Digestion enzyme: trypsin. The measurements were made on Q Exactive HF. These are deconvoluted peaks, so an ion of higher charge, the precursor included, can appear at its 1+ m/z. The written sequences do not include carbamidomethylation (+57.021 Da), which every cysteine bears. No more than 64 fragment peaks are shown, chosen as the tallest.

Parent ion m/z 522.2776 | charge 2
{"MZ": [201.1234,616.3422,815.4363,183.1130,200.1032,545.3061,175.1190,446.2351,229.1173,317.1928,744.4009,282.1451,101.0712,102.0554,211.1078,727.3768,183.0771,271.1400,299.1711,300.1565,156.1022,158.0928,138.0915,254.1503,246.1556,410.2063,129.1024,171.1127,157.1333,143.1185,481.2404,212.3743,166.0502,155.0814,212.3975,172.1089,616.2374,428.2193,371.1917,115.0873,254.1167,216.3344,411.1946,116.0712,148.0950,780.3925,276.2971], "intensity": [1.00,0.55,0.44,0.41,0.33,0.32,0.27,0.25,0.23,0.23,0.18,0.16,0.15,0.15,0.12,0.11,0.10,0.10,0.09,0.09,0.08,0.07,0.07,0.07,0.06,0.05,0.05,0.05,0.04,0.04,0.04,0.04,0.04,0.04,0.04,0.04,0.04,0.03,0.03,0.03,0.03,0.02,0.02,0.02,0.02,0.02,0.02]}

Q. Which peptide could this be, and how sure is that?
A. EVAQAVEAAR
P(correct): 99%
Close rivals: -

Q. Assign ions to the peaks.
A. 175.1190 is y1 | 246.1556 is y2 | 317.1928 is y3 | 446.2351 is y4 | 545.3061 is y5 | 616.3422 is y6 | 744.4009 is y7 | 815.4363 is y8 | 229.1173 is b2 | 300.1565 is b3 | 428.2193 is b4 | 158.0928 is y1-NH3 | 727.3768 is y7-NH3 | 211.1078 is b2-H2O | 282.1451 is b3-H2O | 410.2063 is b4-H2O | 481.2404 is b5-H2O | 780.3925 is b8-H2O | 102.0554 is a1 | 201.1234 is a2 | 143.1185 is internal VA-CO | 171.1127 is internal VA | 172.1089 is internal AQ-CO | 200.1032 is internal AQ | 271.1400 is internal AQA | 299.1711 is internal VAQ | 371.1917 is internal AVEA | 101.0712 is immonium Q